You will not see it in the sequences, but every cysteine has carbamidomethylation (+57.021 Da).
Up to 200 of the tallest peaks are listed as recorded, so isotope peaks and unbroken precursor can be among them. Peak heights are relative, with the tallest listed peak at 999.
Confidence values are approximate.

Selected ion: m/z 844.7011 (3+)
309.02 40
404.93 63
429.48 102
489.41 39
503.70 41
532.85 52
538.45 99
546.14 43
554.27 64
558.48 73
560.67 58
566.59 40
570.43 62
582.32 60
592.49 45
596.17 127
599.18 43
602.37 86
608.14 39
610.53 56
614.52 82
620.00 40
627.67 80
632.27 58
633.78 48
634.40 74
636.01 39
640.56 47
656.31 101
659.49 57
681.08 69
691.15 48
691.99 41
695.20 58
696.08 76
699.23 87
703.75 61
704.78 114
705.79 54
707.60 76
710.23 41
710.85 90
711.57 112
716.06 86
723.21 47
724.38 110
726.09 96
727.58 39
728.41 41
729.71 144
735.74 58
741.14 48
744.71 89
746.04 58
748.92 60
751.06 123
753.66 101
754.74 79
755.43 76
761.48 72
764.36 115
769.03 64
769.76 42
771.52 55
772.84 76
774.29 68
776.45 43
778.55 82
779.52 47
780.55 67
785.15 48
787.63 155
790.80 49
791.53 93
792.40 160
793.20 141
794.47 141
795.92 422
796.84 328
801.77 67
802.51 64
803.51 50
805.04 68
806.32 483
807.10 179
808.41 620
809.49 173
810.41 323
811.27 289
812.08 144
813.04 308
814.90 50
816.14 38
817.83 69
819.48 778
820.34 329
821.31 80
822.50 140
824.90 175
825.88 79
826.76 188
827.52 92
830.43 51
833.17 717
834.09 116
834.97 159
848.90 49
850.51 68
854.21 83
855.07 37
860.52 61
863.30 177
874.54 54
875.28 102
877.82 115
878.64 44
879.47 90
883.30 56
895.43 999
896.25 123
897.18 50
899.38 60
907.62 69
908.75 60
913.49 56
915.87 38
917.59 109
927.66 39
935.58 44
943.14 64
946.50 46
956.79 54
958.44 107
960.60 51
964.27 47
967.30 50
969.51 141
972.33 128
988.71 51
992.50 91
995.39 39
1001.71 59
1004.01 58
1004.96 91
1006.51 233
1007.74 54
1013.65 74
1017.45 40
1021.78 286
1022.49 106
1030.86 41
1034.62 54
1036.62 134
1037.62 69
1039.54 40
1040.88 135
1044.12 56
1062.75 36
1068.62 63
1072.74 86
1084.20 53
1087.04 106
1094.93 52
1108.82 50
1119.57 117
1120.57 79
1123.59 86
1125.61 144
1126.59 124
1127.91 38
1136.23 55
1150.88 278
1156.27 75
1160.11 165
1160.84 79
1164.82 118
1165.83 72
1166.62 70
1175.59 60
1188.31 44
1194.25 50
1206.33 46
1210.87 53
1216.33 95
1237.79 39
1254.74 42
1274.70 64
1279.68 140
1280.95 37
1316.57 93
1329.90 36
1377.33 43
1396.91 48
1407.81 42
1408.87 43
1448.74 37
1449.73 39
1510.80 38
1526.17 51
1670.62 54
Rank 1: LTEEEFEKLCQTESPDS[+79.9663]PQGK
Estimated confidence: 98%
Other candidates: nothing close
Elemental formula: C103H163N26O44PS
Calculated monoisotopic mass: 2531.0775 Da
Mass error: +1.6 ppm
Explained intensity: 23%
Source protein: Chromatin structure-remodeling complex protein SYD (SYD, F4IHS2)
Residues: 1372-1392
Neutral mass: 2531.081 Da
Ions assigned: 429.48: y(4); 596.17: y(5); 711.57: y(6); 808.41: y(7); 895.43: y(8); 1125.61: y(10); 602.37: b(5); 1006.51: b(8); 1119.57: b(9); 1279.68: b(10); 1407.81: b(11); 704.78: b(11)^2; 819.48: b(13)^2; 863.30: b(14)^2; 810.41: b(13)-18^2; 809.49: y(7) M+1; 896.25: y(8) M+1; 1120.57: b(9) M+1; 1126.59: y(10) M+1; 1408.87: b(11) M+1

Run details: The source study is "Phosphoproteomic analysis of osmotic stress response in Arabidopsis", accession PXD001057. Source organism: Arabidopsis thaliana. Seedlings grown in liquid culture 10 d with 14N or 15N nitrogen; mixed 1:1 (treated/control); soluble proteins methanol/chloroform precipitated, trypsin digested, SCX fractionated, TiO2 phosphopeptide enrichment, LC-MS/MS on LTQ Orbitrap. Sample conditions: strain: Columbia-0; genotype: wild type; time: 10 d growth, 5 min treatment; medium: modified Murashige and Skoog liquid medium with 1% sucrose; extract: soluble fraction, phosphopeptides enriched by TiO2; fraction: SCX fraction 8. Spectra from LTQ Orbitrap. Low-resolution MS/MS; allow 0.5 m/z on fragment masses.